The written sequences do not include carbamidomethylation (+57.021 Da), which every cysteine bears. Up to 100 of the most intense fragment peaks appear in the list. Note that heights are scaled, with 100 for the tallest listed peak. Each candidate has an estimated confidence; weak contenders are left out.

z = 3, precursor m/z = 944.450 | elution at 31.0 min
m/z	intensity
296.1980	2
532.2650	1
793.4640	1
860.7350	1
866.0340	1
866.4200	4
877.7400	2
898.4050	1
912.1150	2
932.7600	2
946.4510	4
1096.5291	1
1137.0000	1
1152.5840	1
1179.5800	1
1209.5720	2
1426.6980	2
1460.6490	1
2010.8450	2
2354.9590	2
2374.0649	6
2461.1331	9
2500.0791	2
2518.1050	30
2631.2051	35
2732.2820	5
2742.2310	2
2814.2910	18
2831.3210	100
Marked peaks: [(296.1980, "b3-H2O"), (866.4200, "y8"), (877.7400, "y24(3+)"), (1096.5291, "b11"), (1137.0000, "y20(2+)"), (1209.5720, "y11"), (2374.0649, "y21"), (2461.1331, "y22"), (2500.0791, "y23-H2O"), (2518.1050, "y23"), (2631.2051, "y24"), (2732.2820, "y25"), (2831.3210, "parent")]
Match: VTIGSTDFSTSIYSYNDNPGDLAHEK
Estimated confidence: strong, 90%
Monoisotopic mass: 2830.2933 Da | Intensity explained: 83% | Backbone bonds with an ion: 9 of 25 | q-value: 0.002 | Precursor neutral mass: 2830.328 Da | Order taken from the database: D7-S11, I12-Y15, N16-N18, P19-K26

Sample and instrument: This sample is of Phytophthora nicotianae origin. Digestion protease: trypsin. Instrument: timsTOF Pro.